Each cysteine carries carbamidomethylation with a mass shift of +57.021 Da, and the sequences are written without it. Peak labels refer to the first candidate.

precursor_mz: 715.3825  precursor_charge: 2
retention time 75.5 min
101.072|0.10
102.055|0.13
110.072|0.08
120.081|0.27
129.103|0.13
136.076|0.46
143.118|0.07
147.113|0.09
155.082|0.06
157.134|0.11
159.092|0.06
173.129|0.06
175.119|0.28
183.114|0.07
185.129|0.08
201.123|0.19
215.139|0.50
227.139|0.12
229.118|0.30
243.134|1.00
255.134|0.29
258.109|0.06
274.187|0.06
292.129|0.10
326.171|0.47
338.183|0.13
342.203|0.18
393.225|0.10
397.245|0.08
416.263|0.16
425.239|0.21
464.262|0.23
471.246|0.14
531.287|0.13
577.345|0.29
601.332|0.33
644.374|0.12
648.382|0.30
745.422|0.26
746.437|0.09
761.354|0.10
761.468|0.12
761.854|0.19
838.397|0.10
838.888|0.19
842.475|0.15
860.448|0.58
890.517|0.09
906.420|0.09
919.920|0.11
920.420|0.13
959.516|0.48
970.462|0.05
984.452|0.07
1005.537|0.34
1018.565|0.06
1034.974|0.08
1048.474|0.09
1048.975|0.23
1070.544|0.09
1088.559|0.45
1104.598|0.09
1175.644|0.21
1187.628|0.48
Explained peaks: 860.448 -> y7+ | 959.516 -> y8+ | 1088.559 -> y9+ | 229.118 -> b2+ | 175.119 -> y1+ | 745.422 -> y6+ | 201.123 -> a2+ | 342.203 -> b3+ | 416.263 -> y3+ | 471.246 -> b4+ | 102.055 -> imm. E | 531.287 -> y4+ | 644.374 -> y5+ | 101.072 -> imm. Q | 1070.544 -> y9-H2O+
Best candidate: VEIEVDTLDQLR (99%)
Mods: none | Elemental formula: C61H104N16O23 | Theoretical neutral mass: 1428.7460 Da | Precursor mass error: +3.1 ppm | Share of listed intensity explained: 29% | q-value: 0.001

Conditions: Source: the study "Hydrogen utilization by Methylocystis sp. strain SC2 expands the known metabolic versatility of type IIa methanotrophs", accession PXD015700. Species: Methylocystis hydrogenophila. Sample details: strain: SC2; material: cells. Protease for the digest: trypsin. Which instrument? Q Exactive.